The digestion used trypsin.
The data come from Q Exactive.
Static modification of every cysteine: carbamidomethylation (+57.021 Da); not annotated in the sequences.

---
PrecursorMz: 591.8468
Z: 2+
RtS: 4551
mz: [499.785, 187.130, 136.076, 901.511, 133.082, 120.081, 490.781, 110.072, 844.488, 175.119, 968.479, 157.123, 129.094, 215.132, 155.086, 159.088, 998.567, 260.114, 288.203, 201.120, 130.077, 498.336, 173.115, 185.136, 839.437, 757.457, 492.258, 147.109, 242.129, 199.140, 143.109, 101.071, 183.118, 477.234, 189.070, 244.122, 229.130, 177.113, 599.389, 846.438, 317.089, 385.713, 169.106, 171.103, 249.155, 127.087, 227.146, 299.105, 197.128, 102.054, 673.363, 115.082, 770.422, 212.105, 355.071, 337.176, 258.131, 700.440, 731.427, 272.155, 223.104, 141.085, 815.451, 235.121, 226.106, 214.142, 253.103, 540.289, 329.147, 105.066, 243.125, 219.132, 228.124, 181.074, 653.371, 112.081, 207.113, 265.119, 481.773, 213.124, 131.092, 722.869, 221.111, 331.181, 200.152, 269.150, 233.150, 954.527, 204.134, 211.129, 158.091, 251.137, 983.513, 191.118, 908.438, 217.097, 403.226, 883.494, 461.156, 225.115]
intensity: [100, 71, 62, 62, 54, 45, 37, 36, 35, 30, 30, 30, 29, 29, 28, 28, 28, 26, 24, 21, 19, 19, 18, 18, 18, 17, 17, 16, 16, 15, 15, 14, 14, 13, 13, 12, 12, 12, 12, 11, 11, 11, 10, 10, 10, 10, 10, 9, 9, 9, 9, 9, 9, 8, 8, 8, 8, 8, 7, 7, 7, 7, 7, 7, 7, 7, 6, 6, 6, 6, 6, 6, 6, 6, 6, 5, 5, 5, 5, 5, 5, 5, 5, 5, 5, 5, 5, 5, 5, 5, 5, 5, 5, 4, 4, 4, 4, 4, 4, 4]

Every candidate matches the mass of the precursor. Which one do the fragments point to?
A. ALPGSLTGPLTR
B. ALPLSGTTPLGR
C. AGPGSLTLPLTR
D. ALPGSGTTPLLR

Candidate D. b and y ions matched to peaks: 6 for A, 4 for B, 3 for C and 10 for D.

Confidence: almost certain
Peak assignments:
158.09: y1-NH3
175.12: y1
288.20: y2
490.78: y10-H2O 2+
498.34: y4
499.79: y10 2+
599.39: y5
700.44: y6
757.46: y7
844.49: y8
883.49: y9-H2O
901.51: y9
998.57: y10